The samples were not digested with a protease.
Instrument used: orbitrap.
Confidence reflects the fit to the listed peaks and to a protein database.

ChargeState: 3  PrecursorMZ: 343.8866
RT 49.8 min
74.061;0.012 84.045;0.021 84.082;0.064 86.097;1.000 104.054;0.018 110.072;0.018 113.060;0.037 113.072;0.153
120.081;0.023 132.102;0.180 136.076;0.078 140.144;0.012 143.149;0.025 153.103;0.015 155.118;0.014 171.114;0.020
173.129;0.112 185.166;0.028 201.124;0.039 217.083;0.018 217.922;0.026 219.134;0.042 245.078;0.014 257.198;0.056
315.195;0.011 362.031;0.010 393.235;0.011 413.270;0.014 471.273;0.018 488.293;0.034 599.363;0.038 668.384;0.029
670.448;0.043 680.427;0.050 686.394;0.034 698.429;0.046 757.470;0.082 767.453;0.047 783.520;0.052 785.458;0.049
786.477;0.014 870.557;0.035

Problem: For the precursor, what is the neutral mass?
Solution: Mass (neutral) 1028.638 Da, computed as (m/z − 1.00728) × 3.

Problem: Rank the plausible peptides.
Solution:
1. SLRNKVISL [high, 98%]

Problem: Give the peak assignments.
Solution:
mz,ion
132.102,y1 +L
219.134,y2 +S
201.124,b2 +SL
471.273,b4 +RN
599.363,b5 +K
698.429,b6 +V
680.427,b6-H2O
173.129,a2
84.082,imm(K-NH3)
86.097,imm(L/I)

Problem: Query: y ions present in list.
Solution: y1 and y2.